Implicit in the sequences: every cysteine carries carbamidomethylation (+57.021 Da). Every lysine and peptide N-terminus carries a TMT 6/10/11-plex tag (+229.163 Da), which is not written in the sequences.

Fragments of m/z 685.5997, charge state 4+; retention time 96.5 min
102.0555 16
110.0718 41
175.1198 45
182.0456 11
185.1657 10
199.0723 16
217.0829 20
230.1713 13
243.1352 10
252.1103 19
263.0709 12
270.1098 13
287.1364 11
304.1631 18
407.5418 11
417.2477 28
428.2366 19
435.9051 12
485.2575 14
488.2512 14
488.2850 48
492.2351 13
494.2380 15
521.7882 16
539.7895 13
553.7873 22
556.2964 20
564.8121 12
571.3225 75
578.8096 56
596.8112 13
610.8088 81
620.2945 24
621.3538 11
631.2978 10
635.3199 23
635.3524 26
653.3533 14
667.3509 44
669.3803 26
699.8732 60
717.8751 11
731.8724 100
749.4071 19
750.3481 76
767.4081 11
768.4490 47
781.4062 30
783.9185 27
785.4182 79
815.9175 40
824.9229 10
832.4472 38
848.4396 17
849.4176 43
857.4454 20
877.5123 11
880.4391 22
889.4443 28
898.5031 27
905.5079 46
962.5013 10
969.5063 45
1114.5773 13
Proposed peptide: M(ox)DQIVHHNLEVSELVDM(ox)ALER, firm, 99%
Mods: oxidation on M1 and oxidation on M17; Molecular formula: C113[13C]4H192N31[15N]O39S2; Theoretical neutral mass: 2738.3570 Da; Precursor mass error: +4.6 ppm; Matched intensity: 78%; Backbone bonds with an ion: 18 of 20; From protein: Phosphoenolpyruvate carboxykinase (ATP) (pckA, B8FZX0)
Fragment annotation:
b10++: 731.87
b8++: 610.81
y7-CH4SO+: 785.42
y6+: 750.35
y5-CH4SO+: 571.32
y4+: 488.29
b5-CH4SO+: 768.45
b6-CH4SO+: 905.51
b6+: 969.51
y1+: 175.12
b9++: 667.35
y7+: 849.42
imm(H): 110.07
b12-H2O++: 815.92
b5+: 832.45
b11++: 781.41
b13++: 889.44
y3+: 417.25
y8-CH4SO+: 898.50
b4-CH4SO+: 669.38
b3+: 620.29
y5+: 635.32
b7++: 553.79
b13-H2O++: 880.44
b3-CH4SO+: 556.30
int SE: 217.08
b2-CH4SO+: 428.24
int HN: 252.11
y2+: 304.16
int SE-H2O: 199.07
imm(E): 102.06
int HNLE: 494.24
b6++: 485.26
b10+++: 488.25
tag ion: 230.17
y10-CH4SO+: 1114.58
b2+: 492.24
int DM(ox): 263.07
y2-NH3+: 287.14
b8+++: 407.54
int LE: 243.14
y8+: 962.50
b12++: 824.92

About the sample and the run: The biological source of the sample is Desulfitobacterium hafniense DCB-2. Digestion was done with trypsin. These are HCD spectra acquired on Orbitrap Fusion Lumos.